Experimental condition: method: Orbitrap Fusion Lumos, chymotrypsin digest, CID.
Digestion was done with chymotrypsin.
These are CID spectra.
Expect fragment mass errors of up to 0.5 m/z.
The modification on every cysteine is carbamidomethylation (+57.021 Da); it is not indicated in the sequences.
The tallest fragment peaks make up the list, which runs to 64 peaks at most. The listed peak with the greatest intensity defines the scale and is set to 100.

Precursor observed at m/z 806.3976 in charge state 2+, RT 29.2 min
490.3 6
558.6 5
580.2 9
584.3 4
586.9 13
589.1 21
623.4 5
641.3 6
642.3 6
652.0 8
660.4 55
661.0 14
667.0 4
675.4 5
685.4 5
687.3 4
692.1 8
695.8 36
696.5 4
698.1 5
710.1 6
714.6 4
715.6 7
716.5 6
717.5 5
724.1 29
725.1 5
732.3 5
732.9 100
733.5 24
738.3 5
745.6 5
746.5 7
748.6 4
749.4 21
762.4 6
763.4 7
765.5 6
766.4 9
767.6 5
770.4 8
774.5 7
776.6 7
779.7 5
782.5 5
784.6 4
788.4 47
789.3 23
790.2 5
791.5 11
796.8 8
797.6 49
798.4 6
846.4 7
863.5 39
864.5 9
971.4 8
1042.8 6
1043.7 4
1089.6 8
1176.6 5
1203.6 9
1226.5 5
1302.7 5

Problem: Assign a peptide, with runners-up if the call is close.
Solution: {"YEVSNRPSGVSNRF": "99%"}

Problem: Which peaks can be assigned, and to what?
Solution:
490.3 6 unassigned
558.6 5 unassigned
580.2 9 unassigned
584.3 4 unassigned
586.9 13 unassigned
589.1 21 b11^2
623.4 5 unassigned
641.3 6 unassigned
642.3 6 unassigned
652.0 8 unassigned
660.4 55 y12^2
661.0 14 unassigned
667.0 4 unassigned
675.4 5 unassigned
685.4 5 unassigned
687.3 4 unassigned
692.1 8 unassigned
695.8 36 unassigned
696.5 4 unassigned
698.1 5 unassigned
710.1 6 unassigned
714.6 4 unassigned
715.6 7 unassigned
716.5 6 unassigned
717.5 5 unassigned
724.1 29 b13^2
725.1 5 unassigned
732.3 5 b6-17
732.9 100 unassigned
733.5 24 unassigned
738.3 5 unassigned
745.6 5 unassigned
746.5 7 unassigned
748.6 4 unassigned
749.4 21 b6
762.4 6 unassigned
763.4 7 unassigned
765.5 6 unassigned
766.4 9 y7
767.6 5 y7 13C
770.4 8 unassigned
774.5 7 unassigned
776.6 7 unassigned
779.7 5 unassigned
782.5 5 unassigned
784.6 4 unassigned
788.4 47 unassigned
789.3 23 unassigned
790.2 5 unassigned
791.5 11 unassigned
796.8 8 unassigned
797.6 49 prec-18^2
798.4 6 unassigned
846.4 7 unassigned
863.5 39 y8
864.5 9 y8 13C
971.4 8 unassigned
1042.8 6 unassigned
1043.7 4 unassigned
1089.6 8 b10
1176.6 5 b11
1203.6 9 y11-17
1226.5 5 unassigned
1302.7 5 y12-17

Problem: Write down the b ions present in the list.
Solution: b6, b10, b11 and b13.